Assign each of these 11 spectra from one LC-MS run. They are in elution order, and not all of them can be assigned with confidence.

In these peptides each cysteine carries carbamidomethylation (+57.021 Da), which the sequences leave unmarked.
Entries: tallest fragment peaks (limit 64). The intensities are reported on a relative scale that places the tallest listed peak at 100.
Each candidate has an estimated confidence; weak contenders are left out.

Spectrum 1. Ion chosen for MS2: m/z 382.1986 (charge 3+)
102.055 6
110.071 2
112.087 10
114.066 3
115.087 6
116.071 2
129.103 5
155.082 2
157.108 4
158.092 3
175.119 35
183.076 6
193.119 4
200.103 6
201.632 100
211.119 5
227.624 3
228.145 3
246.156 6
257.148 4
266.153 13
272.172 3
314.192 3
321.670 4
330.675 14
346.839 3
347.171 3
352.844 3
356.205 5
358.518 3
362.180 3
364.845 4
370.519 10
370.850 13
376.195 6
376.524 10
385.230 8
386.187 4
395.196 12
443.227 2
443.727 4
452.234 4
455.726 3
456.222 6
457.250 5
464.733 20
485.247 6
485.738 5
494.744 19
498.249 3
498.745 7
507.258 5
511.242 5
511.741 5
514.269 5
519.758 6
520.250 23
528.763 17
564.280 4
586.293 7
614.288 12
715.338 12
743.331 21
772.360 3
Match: AQREEEARR
Assignment confidence: firm, 99%
Elemental formula: C44H77N19O17
Calculated mass: 1143.5745 Da
Matched intensity: 69%
Backbone bonds with an ion: 7 of 8
Observed mass: 1143.574 Da
Stretches of unproven order: A7-R8
Fragment ions:
102.06: Imm-E
112.09: Imm-R-17
157.11: y1-18
158.09: y1-17
175.12: y1
183.08: b2-17
193.12: y3-17^2
200.10: b2
201.63: y3^2
228.15: internal AR
257.15: y4-18^2
266.15: y4^2
314.19: y2-17
321.67: y5-18^2
330.68: y5^2
356.21: b3
358.52: y8^3
376.20: p-18^3
376.52: p-17^3
385.23: y3-17
386.19: y6-18^2
395.20: y6^2
457.25: a4
464.73: y7-17^2
485.25: b4
485.74: b8^2
514.27: y4-17
528.76: y8-17^2
586.29: a5
614.29: b5
715.34: a6
743.33: b6
772.36: y6-17

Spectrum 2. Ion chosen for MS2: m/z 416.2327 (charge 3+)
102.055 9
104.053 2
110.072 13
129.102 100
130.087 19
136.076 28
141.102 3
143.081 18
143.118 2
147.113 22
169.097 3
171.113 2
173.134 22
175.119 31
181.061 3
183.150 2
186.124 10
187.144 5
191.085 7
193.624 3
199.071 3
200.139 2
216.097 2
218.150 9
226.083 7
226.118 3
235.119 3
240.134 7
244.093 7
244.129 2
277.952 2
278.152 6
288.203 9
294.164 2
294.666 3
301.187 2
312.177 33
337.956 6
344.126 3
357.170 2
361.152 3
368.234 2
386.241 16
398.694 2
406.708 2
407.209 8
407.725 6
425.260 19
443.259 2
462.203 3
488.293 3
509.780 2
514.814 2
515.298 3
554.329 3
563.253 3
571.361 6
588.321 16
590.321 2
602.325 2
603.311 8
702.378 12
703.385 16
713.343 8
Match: SMKDTLGKPAAK
Assignment confidence: firm, 99%
Elemental formula: C53H95N15O17S
Calculated mass: 1245.6751 Da
Matched intensity: 35%
Backbone bonds with an ion: 7 of 11
Observed mass: 1245.676 Da
Stretches of unproven order: S1-M2, K3-D4, G7-K8, P9-A10
Fragment ions:
104.05: Imm-M
129.10: y1-18
130.09: y1-17
147.11: y1
191.09: a2
193.62: y4^2
200.14: y2-18
218.15: y2
386.24: y4
462.20: b4
514.81: y10^2
554.33: y6-17
563.25: b5
571.36: y6

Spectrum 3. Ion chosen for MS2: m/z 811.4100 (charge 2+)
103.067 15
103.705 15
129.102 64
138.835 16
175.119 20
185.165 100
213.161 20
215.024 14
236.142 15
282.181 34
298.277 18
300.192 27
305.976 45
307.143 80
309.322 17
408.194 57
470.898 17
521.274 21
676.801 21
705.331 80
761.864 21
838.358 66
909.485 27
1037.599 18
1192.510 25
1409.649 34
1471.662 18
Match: VLSLQDKSDDLTCK
Assignment confidence: firm, 99%
Elemental formula: C67H116N18O26S
Calculated mass: 1620.8029 Da
Matched intensity: 70%
Backbone bonds with an ion: 7 of 13
Observed mass: 1620.805 Da
Stretches of unproven order: L4-K7, S8-D10, C13-K14
Fragment ions:
129.10: y1-18
185.17: a2
213.16: b2
282.18: b3-18
300.19: b3
307.14: y2
408.19: y3
521.27: y4
705.33: y12^2
761.86: y13^2
838.36: y7
1192.51: y10-17
1409.65: y12

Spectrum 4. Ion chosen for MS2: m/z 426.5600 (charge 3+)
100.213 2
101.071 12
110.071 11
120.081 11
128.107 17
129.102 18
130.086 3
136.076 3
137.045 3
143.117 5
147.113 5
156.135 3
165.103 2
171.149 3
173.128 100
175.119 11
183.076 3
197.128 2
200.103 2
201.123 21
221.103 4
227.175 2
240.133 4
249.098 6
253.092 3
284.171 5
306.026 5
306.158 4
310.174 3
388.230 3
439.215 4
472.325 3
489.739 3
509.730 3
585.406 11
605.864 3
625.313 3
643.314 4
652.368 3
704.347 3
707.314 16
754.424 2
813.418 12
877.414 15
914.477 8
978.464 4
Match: TVVTGIEM[Oxidation]FHK
Assignment confidence: good, 90%
Elemental formula: C57H92N14O17S
Calculated mass: 1276.6486 Da
Matched intensity: 65%
Backbone bonds with an ion: 6 of 10
Observed mass: 1276.658 Da
Stretches of unproven order: T1-V2, G5-I6, E7-F9
Fragment ions:
110.07: Imm-H
120.08: Imm-F
129.10: y1-18
130.09: y1-17
147.11: y1
173.13: a2
201.12: b2
284.17: y2
439.22: y7^2
489.74: y8^2
643.31: y5-64
707.31: y5
813.42: y7-64
877.41: y7
914.48: y8-64
978.46: y8

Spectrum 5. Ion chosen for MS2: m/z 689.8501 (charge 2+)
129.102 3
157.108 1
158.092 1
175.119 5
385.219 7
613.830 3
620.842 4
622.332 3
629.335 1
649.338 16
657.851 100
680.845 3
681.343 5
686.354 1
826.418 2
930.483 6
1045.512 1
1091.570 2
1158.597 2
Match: RLDLMM[Oxidation]NVNTR
Assignment confidence: fair, 75%
Competing matches: RLDLM[Oxidation]MNVNTR [speculative, 15%]
Positional isomers that this scan does not fully resolve.
Observed mass: 1377.686 Da
Fragment ions (top candidate):
157.11: y1-18
158.09: y1-17
175.12: y1
385.22: b3
629.34: b5
657.85: p-64^2
680.85: p-18^2
681.34: p-17^2
686.35: y6-64
826.42: b7-64
930.48: y8-64
1045.51: y9-64
1158.60: y10-64

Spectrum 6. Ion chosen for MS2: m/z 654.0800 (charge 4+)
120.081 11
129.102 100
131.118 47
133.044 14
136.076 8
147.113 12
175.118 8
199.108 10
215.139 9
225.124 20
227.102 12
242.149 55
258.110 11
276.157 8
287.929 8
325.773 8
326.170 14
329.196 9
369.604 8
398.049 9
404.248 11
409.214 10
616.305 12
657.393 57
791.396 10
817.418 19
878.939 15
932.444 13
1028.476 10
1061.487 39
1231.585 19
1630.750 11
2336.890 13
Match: LQGDSEVKPEVSLGLEDCPGVKEK
Assignment confidence: good, 90%
Elemental formula: C111H185N29O41S
Calculated mass: 2612.3003 Da
Matched intensity: 74%
Backbone bonds with an ion: 10 of 23
Observed mass: 2612.291 Da
Stretches of unproven order: L1-Q2, G3-K8, P9-L13, G14-L15, P19-V21
Fragment ions:
129.10: y1-18
133.04: Imm-C(cam)
147.11: y1
199.11: internal PE-28
225.12: b2-17
227.10: internal PE
242.15: b2
276.16: y2
326.17: internal PEV
329.20: y6^2
404.25: y3
409.21: y7^2
616.31: y11^2
657.39: y6
791.40: y22^3
817.42: y7
878.94: y16^2
932.44: y8
1061.49: y9
1231.59: y11

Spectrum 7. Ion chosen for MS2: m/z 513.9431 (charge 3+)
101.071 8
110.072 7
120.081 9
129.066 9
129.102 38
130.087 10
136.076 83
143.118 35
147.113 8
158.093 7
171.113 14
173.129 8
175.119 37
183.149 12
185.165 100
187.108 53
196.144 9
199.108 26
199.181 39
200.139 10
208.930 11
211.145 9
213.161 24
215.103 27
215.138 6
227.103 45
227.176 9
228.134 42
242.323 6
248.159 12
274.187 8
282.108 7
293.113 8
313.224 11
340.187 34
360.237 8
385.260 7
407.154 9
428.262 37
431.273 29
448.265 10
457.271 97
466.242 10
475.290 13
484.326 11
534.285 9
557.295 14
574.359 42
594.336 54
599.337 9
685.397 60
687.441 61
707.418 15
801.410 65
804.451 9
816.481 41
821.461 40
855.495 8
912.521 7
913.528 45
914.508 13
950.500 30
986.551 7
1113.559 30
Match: IVDVYENLYAGRK
Assignment confidence: firm, 99%
Elemental formula: C70H110N18O21
Calculated mass: 1538.8093 Da
Matched intensity: 32%
Backbone bonds with an ion: 9 of 12
Observed mass: 1538.807 Da
Stretches of unproven order: I1-V2, D3-V4, G11-R12
Fragment ions:
129.10: y1-18
130.09: y1-17
136.08: Imm-Y
147.11: y1
185.17: a2
213.16: b2
360.24: y3
407.15: internal YEN
431.27: y4
557.30: y9^2
594.34: y5
707.42: y6
804.45: y7-17
821.46: y7
950.50: y8
1113.56: y9
Looks chimeric with: LPEIVVQTK (2+), giving b2 211.15, y2 248.16, b3 340.19, y4 475.29, y5 574.36, y6 687.44, y7 816.48

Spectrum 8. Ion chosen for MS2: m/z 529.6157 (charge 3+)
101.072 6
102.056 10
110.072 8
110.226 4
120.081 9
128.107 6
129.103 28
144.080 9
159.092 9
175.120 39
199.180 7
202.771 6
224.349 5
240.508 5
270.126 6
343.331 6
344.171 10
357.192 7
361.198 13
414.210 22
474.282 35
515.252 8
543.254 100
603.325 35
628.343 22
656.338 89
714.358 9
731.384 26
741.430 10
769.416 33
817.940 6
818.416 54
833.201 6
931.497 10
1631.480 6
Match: REQELLSQELWR
Assignment confidence: firm, 99%
Elemental formula: C69H111N21O22
Calculated mass: 1585.8213 Da
Matched intensity: 81%
Backbone bonds with an ion: 9 of 11
Observed mass: 1585.825 Da
Stretches of unproven order: R1-Q3
Fragment ions:
101.07: Imm-Q
102.06: Imm-E
159.09: Imm-W
175.12: y1
344.17: y2-17
357.19: y5-18^2
361.20: y2
414.21: b3
474.28: y3
543.25: b4
603.33: y4
628.34: a5
656.34: b5
714.36: y5-17
731.38: y5
741.43: a6
769.42: b6
818.42: y6
931.50: y7

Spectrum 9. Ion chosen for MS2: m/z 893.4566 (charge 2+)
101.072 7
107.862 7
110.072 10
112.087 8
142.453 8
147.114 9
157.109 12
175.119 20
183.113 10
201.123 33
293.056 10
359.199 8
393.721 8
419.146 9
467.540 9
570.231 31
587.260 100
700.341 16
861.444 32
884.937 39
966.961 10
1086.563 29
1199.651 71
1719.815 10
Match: RWEDLPPQAQNYIR
Assignment confidence: tentative, 60%
Observed mass: 1784.899 Da
Fragment ions:
101.07: Imm-Q
112.09: Imm-R-17
157.11: y1-18
175.12: y1
570.23: b4-17
587.26: b4
700.34: b5
884.94: p-17^2
1086.56: y9
1199.65: y10

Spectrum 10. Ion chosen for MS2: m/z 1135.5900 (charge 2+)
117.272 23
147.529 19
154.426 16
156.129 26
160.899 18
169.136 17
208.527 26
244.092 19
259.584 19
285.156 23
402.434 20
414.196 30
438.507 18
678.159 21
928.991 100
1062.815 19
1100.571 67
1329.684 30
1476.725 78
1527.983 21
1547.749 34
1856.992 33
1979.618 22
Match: VANEPVLAFTQGSPERDALQK
Assignment confidence: good, 90%
Elemental formula: C99H160N28O33
Calculated mass: 2269.1703 Da
Matched intensity: 55%
Backbone bonds with an ion: 5 of 20
Observed mass: 2269.165 Da
Stretches of unproven order: V1-N3, P5-A8, T10-Q11, G12-K21
Fragment ions:
244.09: internal NE
285.16: b3
414.20: b4
928.99: y17^2
1100.57: y10
1329.68: y12
1476.73: y13
1856.99: y17

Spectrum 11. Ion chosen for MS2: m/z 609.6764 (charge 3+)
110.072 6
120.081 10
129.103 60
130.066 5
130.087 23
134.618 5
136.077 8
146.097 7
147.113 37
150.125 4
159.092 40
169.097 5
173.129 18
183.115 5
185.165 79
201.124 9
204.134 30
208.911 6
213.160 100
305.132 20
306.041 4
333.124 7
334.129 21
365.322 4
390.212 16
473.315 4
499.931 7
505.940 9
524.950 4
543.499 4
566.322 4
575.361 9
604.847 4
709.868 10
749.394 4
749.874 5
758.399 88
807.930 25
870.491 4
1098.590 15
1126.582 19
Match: VLVPATDRNALSSLWGK
Assignment confidence: good, 90%
Elemental formula: C82H135N23O24
Calculated mass: 1826.0050 Da
Matched intensity: 74%
Backbone bonds with an ion: 7 of 16
Observed mass: 1826.007 Da
Stretches of unproven order: V1-L2, A5-D7, R8-L14
Fragment ions:
129.10: y1-18
130.09: y1-17
147.11: y1
159.09: Imm-W
169.10: internal PA
173.13: internal LS-28
183.12: internal LS-18
185.17: a2
201.12: internal LS
204.13: y2
213.16: b2
390.21: y3
566.32: y10^2
709.87: y13^2
749.39: y14-18^2
758.40: y14^2
807.93: y15^2

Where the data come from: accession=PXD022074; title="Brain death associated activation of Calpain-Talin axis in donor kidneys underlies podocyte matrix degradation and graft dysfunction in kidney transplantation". Sample from Homo sapiens. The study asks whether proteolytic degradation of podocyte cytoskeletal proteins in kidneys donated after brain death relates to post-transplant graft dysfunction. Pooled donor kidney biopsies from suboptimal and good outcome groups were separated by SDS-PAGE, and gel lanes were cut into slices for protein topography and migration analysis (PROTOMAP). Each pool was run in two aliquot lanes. Sample details: run type: fraction series; material: kidney cortex biopsy, pooled; fraction: gel slice 14. Protease: trypsin. The instrument in this experiment was Q Exactive HF.